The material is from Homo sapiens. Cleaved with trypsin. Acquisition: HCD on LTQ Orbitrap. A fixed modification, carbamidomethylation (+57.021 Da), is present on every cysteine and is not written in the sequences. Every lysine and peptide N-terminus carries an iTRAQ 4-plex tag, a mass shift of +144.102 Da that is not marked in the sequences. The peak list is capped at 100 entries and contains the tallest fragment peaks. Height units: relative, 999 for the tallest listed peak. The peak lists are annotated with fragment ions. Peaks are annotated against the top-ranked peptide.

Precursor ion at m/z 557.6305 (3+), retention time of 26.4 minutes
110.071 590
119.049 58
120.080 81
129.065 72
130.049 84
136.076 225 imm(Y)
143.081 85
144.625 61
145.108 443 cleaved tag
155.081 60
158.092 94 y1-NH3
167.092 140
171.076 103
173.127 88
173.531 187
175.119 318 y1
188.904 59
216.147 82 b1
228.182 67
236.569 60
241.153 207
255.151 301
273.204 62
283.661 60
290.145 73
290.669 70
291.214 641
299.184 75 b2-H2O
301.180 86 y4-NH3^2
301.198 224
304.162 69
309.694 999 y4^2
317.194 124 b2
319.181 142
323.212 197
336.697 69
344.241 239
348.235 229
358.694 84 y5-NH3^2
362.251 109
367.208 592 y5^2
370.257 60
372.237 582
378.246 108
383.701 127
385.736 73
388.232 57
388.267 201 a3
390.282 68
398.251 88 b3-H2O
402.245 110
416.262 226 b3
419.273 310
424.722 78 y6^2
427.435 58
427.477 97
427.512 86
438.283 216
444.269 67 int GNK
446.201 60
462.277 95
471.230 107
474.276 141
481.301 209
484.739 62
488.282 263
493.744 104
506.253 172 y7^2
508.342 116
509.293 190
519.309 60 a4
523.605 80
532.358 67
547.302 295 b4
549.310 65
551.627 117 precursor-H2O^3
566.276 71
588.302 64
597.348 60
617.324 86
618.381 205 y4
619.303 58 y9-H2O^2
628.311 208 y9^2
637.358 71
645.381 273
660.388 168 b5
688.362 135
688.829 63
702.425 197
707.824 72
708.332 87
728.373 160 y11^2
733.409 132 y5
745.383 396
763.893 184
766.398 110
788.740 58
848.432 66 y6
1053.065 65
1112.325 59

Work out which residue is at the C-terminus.
Arginine (R)

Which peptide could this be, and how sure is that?
ATVMLYDDGNKR (confident, 99%)

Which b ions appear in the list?
b1, b2, b3, b4 and b5.

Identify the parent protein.
Vasodilator-stimulated phosphoprotein (VASP, P50552), residues 11 to 22.

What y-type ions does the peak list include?
y1, y4, y5, y6, y7, y9 and y11.